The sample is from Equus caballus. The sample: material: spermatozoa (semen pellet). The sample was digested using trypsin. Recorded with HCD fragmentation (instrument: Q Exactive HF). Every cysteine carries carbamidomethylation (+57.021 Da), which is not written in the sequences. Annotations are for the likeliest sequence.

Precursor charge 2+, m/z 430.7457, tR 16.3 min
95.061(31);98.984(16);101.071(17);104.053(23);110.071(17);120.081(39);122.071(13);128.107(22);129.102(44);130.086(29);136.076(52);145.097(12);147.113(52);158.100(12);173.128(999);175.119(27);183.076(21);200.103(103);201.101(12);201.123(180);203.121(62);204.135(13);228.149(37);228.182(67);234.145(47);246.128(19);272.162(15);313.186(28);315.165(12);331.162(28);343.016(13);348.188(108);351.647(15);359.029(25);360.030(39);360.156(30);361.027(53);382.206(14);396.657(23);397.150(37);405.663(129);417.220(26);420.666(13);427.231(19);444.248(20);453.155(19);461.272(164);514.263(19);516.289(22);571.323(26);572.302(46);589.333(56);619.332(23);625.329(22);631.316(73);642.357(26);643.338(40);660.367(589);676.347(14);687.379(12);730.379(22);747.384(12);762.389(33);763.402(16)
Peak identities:
y1+ +K 147.11
y2+ +S 234.15
y3+ +N 348.19
y4+ +L 461.27
y5+ +Q 589.33
y6+ +A 660.37
b2+ +SI 201.12
b3+ +A 272.16
y1-H2O+ 129.10
y1-NH3+ 130.09
y3-NH3+ 331.16
y4-NH3+ 444.25
y5-H2O+ 571.32
y5-NH3+ 572.30
y6-H2O+ 642.36
y6-NH3+ 643.34
b4-H2O+ 382.21
a2+ 173.13
internal-AQ 200.10
internal-IAQ 313.19
internal-LNS 315.17
internal-AQLN 427.23
immonium Q 101.07
Call: SIAQLNSK - near certain, 99%
Modifications: none | Theoretical neutral mass: 859.4763 Da | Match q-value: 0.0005 | Protein: Neprilysin (MME, F7B8E7) | Stretches of unproven order: S1-I2